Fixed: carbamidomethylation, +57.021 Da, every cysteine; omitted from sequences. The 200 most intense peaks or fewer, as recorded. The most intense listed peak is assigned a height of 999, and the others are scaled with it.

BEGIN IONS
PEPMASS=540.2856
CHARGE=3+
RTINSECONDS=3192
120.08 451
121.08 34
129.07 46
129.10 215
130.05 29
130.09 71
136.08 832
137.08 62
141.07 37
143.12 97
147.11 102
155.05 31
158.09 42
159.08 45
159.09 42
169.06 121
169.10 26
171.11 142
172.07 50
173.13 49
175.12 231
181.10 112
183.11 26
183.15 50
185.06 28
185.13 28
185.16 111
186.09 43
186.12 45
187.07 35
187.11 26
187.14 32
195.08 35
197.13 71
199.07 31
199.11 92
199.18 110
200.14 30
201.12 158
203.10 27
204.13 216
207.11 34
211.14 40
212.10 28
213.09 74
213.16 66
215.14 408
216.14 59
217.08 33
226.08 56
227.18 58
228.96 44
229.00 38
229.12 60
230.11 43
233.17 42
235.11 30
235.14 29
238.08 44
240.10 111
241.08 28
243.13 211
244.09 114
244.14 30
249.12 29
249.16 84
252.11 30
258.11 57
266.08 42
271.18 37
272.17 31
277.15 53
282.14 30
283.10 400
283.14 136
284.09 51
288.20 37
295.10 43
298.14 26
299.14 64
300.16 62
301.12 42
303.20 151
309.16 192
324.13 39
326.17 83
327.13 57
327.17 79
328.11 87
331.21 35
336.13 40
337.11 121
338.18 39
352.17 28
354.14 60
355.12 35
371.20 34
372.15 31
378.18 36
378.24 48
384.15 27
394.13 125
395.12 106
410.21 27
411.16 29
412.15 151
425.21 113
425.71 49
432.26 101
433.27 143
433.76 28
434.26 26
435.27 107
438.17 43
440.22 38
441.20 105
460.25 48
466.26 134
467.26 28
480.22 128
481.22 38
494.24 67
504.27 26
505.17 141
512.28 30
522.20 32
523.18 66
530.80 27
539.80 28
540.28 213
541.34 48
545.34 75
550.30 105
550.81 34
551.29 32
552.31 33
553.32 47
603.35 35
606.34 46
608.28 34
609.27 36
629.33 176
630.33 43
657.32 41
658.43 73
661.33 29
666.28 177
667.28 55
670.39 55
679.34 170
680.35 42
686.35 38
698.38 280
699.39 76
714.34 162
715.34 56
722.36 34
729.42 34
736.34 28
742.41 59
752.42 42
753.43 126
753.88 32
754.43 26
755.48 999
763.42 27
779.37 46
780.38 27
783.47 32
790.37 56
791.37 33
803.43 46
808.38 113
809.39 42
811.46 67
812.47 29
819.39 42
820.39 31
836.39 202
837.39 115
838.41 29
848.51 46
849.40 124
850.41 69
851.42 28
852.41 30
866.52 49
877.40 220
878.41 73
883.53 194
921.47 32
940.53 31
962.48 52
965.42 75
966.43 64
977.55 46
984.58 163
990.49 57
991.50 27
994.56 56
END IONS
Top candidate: no peptide assigned

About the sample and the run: The sample: organism: Metallosphaera javensis and Candidatus Micrarchaeota ARM-1; material: whole cells; treatment: co-culture with symbiont ARM-1. The proteins underwent trypsin digestion. The measurements used Orbitrap Exploris 480 as the mass spectrometer and HCD for fragmentation.